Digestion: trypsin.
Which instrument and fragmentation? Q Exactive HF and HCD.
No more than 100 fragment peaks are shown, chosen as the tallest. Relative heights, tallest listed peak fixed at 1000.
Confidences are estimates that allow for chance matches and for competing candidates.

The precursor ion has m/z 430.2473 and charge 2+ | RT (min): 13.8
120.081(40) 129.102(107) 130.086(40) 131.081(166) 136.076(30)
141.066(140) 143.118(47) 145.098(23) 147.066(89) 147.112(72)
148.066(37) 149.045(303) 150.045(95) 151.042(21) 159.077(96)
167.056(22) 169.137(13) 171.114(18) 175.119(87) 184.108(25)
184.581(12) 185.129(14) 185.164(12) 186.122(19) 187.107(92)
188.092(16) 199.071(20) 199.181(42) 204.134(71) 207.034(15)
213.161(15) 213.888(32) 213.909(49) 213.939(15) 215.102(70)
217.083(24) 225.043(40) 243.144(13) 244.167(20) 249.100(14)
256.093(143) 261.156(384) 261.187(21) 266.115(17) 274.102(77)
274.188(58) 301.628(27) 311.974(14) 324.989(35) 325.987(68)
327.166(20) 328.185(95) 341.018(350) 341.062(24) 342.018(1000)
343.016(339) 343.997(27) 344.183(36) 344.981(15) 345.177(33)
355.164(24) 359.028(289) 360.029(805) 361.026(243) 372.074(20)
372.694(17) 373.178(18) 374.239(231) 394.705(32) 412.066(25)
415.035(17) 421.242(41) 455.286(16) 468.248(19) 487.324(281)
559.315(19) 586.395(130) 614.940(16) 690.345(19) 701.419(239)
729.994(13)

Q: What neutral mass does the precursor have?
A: It comes to 858.480 Da, via (m/z − 1.00728) × 2.

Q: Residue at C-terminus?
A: Residue: lysine (K).

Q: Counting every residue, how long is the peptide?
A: 9 residues long.

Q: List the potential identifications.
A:
1. GTDVLIGGK | 99%

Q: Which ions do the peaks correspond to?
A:
y3+: 261.156
y5+: 487.324
y7+: 701.419
y4+: 374.239
a2+: 131.081
b3-H2O+: 256.093
b2-H2O+: 141.066
y6+: 586.395
y1-H2O+: 129.102
b2+: 159.077
int(DVL): 328.185
y2-NH3+: 187.107
b3+: 274.102
y1+: 147.112
y2+: 204.134
precursor-H2O++: 421.242
y1-NH3+: 130.086
a4+: 345.177
b4-H2O+: 355.164
y5++: 244.167
y2-H2O+: 186.122
b5-H2O+: 468.248
b4+: 373.178
y3-H2O+: 243.144

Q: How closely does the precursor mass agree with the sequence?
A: The computed m/z is 430.2478; the error is therefore -1.2 ppm.